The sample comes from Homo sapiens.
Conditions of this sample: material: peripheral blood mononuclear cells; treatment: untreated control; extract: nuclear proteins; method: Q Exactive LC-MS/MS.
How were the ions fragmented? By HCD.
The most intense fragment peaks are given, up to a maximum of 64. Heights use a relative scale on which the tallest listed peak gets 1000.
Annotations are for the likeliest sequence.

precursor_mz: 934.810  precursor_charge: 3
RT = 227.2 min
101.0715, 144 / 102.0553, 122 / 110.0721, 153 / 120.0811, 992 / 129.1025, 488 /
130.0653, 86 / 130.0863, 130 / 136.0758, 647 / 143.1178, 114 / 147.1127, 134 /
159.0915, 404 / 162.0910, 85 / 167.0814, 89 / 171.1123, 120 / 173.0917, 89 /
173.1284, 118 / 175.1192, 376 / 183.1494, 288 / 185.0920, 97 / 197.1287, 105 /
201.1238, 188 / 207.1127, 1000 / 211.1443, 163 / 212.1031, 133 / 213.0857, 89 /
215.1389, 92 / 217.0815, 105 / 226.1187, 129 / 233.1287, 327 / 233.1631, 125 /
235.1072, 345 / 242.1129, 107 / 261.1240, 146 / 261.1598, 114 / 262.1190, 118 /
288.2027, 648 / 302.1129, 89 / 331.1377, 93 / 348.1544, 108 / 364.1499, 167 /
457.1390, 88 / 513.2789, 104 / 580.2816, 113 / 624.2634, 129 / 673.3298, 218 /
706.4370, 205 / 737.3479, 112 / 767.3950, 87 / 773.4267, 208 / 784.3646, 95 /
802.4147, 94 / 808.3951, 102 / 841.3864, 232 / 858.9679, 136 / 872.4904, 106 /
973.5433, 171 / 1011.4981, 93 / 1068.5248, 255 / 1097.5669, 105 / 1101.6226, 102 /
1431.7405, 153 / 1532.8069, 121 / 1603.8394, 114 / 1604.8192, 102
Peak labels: 102.0553 is immonium E, 120.0811 is immonium F, 136.0758 is immonium Y, 143.1178 is internal-VA-CO, 159.0915 is immonium W, 171.1123 is internal-VA, 173.0917 is internal-AT, 173.1284 is internal-TV-CO, 175.1192 is y1, 201.1238 is internal-TV, 207.1127 is a2, 212.1031 is internal-NP, 217.0815 is internal-SE, 233.1287 is internal-PY-CO, 233.1631 is internal-FI-CO, 235.1072 is b2, 261.1240 is internal-PY, 261.1598 is internal-FI, 262.1190 is internal-FN, 288.2027 is y2, 302.1129 is internal-WD, 331.1377 is b3-H2O, 348.1544 is internal-PYS, 364.1499 is internal-SEF, 624.2634 is internal-PYSEF, 737.3479 is internal-PYSEFI, 773.4267 is y6, 802.4147 is y15 2+, 858.9679 is y16 2+, 872.4904 is y7, 973.5433 is y8, 1101.6226 is y9, 1431.7405 is y13, 1532.8069 is y14, 1603.8394 is y15
Ranking:
1. SFNPYSEFILATGSADKTVALWDLR via the M+1 peak (fairly confident, 90%)
Mods: none; Chemical formula: C129H193N31O39; Matched intensity: 66%; Precursor neutral mass: 2801.408 Da (M+1 peak); Stretches of unproven order: S1-F2, N3-I9, G13-D16, A20-D23